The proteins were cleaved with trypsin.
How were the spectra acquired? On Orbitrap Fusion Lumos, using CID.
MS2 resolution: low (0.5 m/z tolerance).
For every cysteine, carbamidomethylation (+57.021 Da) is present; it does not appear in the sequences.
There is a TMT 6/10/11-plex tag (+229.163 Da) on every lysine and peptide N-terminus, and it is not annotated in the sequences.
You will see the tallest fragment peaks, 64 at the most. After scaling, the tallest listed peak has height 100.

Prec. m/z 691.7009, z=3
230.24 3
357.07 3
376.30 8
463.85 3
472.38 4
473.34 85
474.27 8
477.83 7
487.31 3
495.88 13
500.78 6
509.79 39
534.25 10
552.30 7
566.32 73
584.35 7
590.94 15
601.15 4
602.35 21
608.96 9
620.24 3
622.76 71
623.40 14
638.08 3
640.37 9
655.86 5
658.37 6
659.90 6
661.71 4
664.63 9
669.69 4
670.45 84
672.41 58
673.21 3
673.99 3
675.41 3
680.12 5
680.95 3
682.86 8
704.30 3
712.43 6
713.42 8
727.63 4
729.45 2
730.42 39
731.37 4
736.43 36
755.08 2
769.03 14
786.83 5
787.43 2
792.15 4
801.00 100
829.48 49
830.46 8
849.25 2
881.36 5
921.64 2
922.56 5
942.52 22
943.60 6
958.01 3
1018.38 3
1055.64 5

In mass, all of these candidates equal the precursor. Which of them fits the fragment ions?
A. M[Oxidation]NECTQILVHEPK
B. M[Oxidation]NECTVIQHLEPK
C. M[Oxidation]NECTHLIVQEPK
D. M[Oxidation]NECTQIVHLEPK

C, i.e. M[Oxidation]NECTHLIVQEPK.

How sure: 99%
Peak assignments:
ion	m/z
y1	376.30
y2	473.34
y3	602.35
y4	730.42
y5	829.48
y6	942.52
y7	1055.64
b3	620.24
b5	881.36
b6	1018.38
b6(2+)	509.79
b7(2+)	566.32
b8(2+)	622.76
b9(2+)	672.41
b10(2+)	736.43
b11(2+)	801.00
y3-H2O	584.35
y4-H2O	712.43
y4-NH3	713.42
y4 M+1	731.37
y5 M+1	830.46
y6 M+1	943.60